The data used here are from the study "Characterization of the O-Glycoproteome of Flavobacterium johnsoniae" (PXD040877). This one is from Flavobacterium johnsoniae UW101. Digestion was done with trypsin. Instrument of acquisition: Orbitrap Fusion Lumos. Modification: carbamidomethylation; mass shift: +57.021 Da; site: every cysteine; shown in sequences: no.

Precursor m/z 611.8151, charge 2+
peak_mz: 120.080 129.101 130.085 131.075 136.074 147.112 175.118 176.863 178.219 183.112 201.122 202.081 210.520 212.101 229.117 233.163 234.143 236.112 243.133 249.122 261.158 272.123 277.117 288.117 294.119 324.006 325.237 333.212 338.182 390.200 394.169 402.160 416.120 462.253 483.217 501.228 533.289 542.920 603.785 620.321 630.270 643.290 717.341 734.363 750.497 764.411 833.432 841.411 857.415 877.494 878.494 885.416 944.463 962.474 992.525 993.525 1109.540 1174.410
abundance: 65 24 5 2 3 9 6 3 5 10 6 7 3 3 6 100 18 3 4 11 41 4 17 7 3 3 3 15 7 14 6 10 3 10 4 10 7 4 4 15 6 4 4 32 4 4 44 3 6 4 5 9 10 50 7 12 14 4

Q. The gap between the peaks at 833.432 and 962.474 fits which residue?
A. The gap amounts to 129.042; the matching residue is glutamate (E) at residue mass 129.043.

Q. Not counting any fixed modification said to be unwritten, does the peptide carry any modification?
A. No modifications to list.

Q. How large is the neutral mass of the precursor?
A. Evaluating 2 × (m/z − 1.00728) gives 1221.616 Da.

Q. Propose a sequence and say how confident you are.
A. {"LFEVNSAEVSK": "firm"}

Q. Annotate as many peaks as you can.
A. immonium F = 120.080, y1-18 = 129.101, y1-17 = 130.085, y1 = 147.112, internal-EV-28 = 201.122, internal-NS = 202.081, internal-EV = 229.117, a2 = 233.163, y2 = 234.143, internal-FE-28 = 249.122, b2 = 261.158, internal-FE = 277.117, internal-SAE = 288.117, y3 = 333.212, b3 = 390.200, internal-NSAE = 402.160, y4 = 462.253, y5 = 533.289, y6 = 620.321, y7-17 = 717.341, y7 = 734.363, y8 = 833.432, y9-18 = 944.463, y9 = 962.474, y10 = 1109.540

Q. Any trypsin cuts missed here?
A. No missed sites.